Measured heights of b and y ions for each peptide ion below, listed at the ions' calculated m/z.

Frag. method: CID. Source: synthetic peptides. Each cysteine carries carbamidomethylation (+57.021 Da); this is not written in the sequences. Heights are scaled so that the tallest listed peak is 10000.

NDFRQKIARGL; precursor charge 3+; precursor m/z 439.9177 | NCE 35
add_peak(230.0771, 1539) (b2)
add_peak(265.1765, 1026) (y5 2+)
add_peak(329.2239, 769) (y6 2+)
add_peak(331.1562, 257) (b5 2+)
add_peak(345.2245, 513) (y3)
add_peak(377.1456, 769) (b3)
add_peak(393.2532, 385) (y7 2+)
add_peak(395.2037, 1667) (b6 2+)
add_peak(416.2616, 10000) (y4)
add_peak(451.7458, 2309) (b7 2+)
add_peak(471.3038, 1667) (y8 2+)
add_peak(529.3456, 8723) (y5)
add_peak(533.2466, 513) (b4)
add_peak(544.8380, 8979) (y9 2+)
add_peak(593.8256, 898) (b10 2+)
add_peak(602.3515, 5770) (y10 2+)
add_peak(657.4406, 257) (y6)
add_peak(661.3052, 1155) (b5)
add_peak(789.4002, 641) (b6)

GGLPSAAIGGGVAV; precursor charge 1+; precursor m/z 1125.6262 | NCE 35
add_peak(483.2562, 200) (b6)
add_peak(554.2933, 600) (b7)
add_peak(572.3402, 700) (y7)
add_peak(643.3774, 400) (y8)
add_peak(667.3774, 1700) (b8)
add_peak(714.4145, 100) (y9)
add_peak(724.3988, 600) (b9)
add_peak(781.4203, 1000) (b10)
add_peak(838.4418, 1200) (b11)
add_peak(898.4993, 3799) (y11)
add_peak(937.5101, 9199) (b12)
add_peak(1008.5472, 10000) (b13)
add_peak(1011.5833, 500) (y12)

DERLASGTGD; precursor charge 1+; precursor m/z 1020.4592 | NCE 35
add_peak(401.1779, 100) (b3)
add_peak(585.2991, 100) (b5)
add_peak(672.3311, 100) (b6)
add_peak(776.3897, 1500) (y8)
add_peak(887.4218, 2600) (b9)
add_peak(905.4323, 10000) (y9)

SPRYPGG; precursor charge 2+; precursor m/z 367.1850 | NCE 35
add_peak(185.0921, 1000) (b2)
add_peak(230.1135, 4700) (y3)
add_peak(252.6319, 700) (b4 2+)
add_peak(301.1583, 4099) (b5 2+)
add_peak(323.6690, 7100) (y6 2+)
add_peak(329.6690, 10000) (b6 2+)
add_peak(341.1932, 1000) (b3)
add_peak(393.1768, 1600) (y4)
add_peak(504.2565, 6699) (b4)
add_peak(549.2780, 3899) (y5)
add_peak(601.3093, 400) (b5)
add_peak(646.3307, 800) (y6)
add_peak(658.3307, 1100) (b6)

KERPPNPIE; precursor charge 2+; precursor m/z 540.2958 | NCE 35
add_peak(258.1448, 200) (b2)
add_peak(358.1973, 1400) (y3)
add_peak(361.7008, 200) (b6 2+)
add_peak(410.2272, 1400) (b7 2+)
add_peak(414.2459, 1300) (b3)
add_peak(466.7693, 10000) (b8 2+)
add_peak(472.2402, 200) (y4)
add_peak(476.2484, 300) (y8 2+)
add_peak(511.2987, 200) (b4)
add_peak(666.3457, 1200) (y6)
add_peak(722.3944, 3201) (b6)
add_peak(819.4471, 100) (b7)
add_peak(822.4468, 1000) (y7)
add_peak(932.5312, 200) (b8)
add_peak(951.4894, 1300) (y8)

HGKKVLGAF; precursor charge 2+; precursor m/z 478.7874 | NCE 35
add_peak(166.0863, 2200) (y1)
add_peak(195.0876, 700) (b2)
add_peak(237.1234, 400) (y2)
add_peak(275.6766, 200) (b5 2+)
add_peak(294.1448, 200) (y3)
add_peak(317.6998, 200) (y6 2+)
add_peak(323.1826, 2000) (b3)
add_peak(332.2187, 900) (b6 2+)
add_peak(360.7294, 1100) (b7 2+)
add_peak(381.7473, 200) (y7 2+)
add_peak(396.2480, 10000) (b8 2+)
add_peak(407.2289, 700) (y4)
add_peak(410.2580, 500) (y8 2+)
add_peak(451.2776, 600) (b4)
add_peak(506.2973, 100) (y5)
add_peak(550.3460, 2100) (b5)
add_peak(634.3923, 1600) (y6)
add_peak(663.4301, 1400) (b6)
add_peak(720.4515, 400) (b7)
add_peak(762.4872, 600) (y7)
add_peak(791.4886, 1500) (b8)
add_peak(819.5087, 1500) (y8)

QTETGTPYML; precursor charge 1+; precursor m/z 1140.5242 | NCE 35
add_peak(359.1561, 200) (b3)
add_peak(523.2585, 10000) (y4)
add_peak(618.2729, 2500) (b6)
add_peak(624.3062, 800) (y5)
add_peak(681.3276, 200) (y6)
add_peak(715.3257, 400) (b7)
add_peak(782.3753, 2100) (y7)
add_peak(878.3890, 800) (b8)
add_peak(911.4179, 2100) (y8)
add_peak(1009.4295, 7998) (b9)
add_peak(1012.4656, 300) (y9)

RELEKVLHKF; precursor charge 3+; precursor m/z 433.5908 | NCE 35
add_peak(166.0863, 2000) (y1)
add_peak(272.6657, 100) (y4 2+)
add_peak(286.1510, 300) (b2)
add_peak(294.1812, 800) (y2)
add_peak(322.2000, 700) (y5 2+)
add_peak(328.6899, 400) (b5 2+)
add_peak(378.2242, 7402) (b6 2+)
add_peak(386.2474, 600) (y6 2+)
add_peak(399.2350, 500) (b3)
add_peak(503.2956, 3301) (b8 2+)
add_peak(507.3108, 400) (y8 2+)
add_peak(528.2776, 1300) (b4)
add_peak(544.3242, 1000) (y4)
add_peak(567.3431, 10000) (b9 2+)
add_peak(571.8320, 300) (y9 2+)
add_peak(643.3926, 500) (y5)
add_peak(656.3726, 1000) (b5)

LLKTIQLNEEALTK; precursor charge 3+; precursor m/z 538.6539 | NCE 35
add_peak(227.1754, 1300) (b2)
add_peak(228.6627, 400) (b4 2+)
add_peak(248.1605, 900) (y2)
add_peak(345.6871, 100) (y6 2+)
add_peak(349.2340, 1200) (b6 2+)
add_peak(355.2704, 300) (b3)
add_peak(361.2445, 600) (y3)
add_peak(402.7085, 900) (y7 2+)
add_peak(405.7760, 1100) (b7 2+)
add_peak(432.2816, 1300) (y4)
add_peak(456.3181, 600) (b4)
add_peak(459.2505, 1500) (y8 2+)
add_peak(462.7975, 1801) (b8 2+)
add_peak(523.2798, 1600) (y9 2+)
add_peak(527.3188, 5000) (b9 2+)
add_peak(561.3243, 1801) (y5)
add_peak(569.4021, 800) (b5)
add_peak(579.8219, 200) (y10 2+)
add_peak(591.8401, 600) (b10 2+)
add_peak(627.3586, 700) (b11 2+)
add_peak(630.3457, 600) (y11 2+)
add_peak(683.9006, 800) (b12 2+)
add_peak(690.3668, 2300) (y6)
add_peak(694.3932, 10000) (y12 2+)
add_peak(697.4607, 1801) (b6)
add_peak(734.4245, 700) (b13 2+)
add_peak(750.9352, 1700) (y13 2+)
add_peak(804.4098, 2300) (y7)
add_peak(810.5447, 800) (b7)
add_peak(917.4938, 1100) (y8)
add_peak(924.5877, 200) (b8)